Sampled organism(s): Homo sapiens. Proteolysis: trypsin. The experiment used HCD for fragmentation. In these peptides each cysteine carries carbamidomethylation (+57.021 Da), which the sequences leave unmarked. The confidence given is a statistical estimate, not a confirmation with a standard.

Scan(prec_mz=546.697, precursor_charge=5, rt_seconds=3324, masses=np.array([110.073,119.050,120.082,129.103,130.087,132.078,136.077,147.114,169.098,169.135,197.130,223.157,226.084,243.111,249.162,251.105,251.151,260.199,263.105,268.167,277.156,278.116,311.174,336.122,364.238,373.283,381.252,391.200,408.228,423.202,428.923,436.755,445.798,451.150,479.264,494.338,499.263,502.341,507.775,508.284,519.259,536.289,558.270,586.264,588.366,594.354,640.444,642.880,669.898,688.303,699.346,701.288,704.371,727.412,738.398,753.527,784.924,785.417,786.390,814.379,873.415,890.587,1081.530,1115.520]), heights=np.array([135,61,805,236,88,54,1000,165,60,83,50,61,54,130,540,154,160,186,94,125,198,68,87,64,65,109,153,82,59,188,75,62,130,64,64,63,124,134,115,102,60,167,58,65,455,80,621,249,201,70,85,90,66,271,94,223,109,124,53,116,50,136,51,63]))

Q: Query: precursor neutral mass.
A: Computed: 2728.449 Da. Method: (m/z − 1.00728) × 5.

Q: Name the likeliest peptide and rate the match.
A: LYNQGKPVNFDDYGDIHIPAVILK - 99%

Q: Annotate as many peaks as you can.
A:
* 110.073 = immonium H
* 120.082 = immonium F
* 129.103 = y1-H2O
* 130.087 = y1-NH3
* 136.077 = immonium Y
* 147.114 = y1
* 169.098 = PA internal
* 169.135 = PV-CO internal
* 197.130 = PV internal
* 223.157 = IH-CO internal
* 243.111 = NQ internal
* 249.162 = a2
* 251.151 = IH internal
* 260.199 = y2
* 263.105 = FD internal
* 268.167 = PAV internal
* 277.156 = b2
* 278.116 = YN internal
* 311.174 = PVN internal
* 336.122 = DYG internal
* 364.238 = IHI internal
* 373.283 = y3
* 381.252 = IPAV internal
* 391.200 = b3
* 423.202 = GDIH internal
* 445.798 = y8++
* 451.150 = DDYG internal
* 479.264 = DIHI internal
* 494.338 = PAVIL internal
* 499.263 = b9-NH3++
* 502.341 = y9++
* 507.775 = b9++
* 519.259 = b4
* 558.270 = b5-H2O
* 588.366 = y11++
* 640.444 = y6
* 669.898 = y12++
* 688.303 = PVNFDD internal
* 704.371 = b6
* 727.412 = y13++
* 753.527 = y7
* 784.924 = y14++
* 786.390 = b21+++
* 890.587 = y8

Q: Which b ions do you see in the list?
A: b2, b3, b4, b6, b9 and b21.

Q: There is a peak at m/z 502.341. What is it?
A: That's y9++ at m/z 502.341, in other words the last 9 residues (IHIPAVILK), charge 2+.

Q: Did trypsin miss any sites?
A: There are none.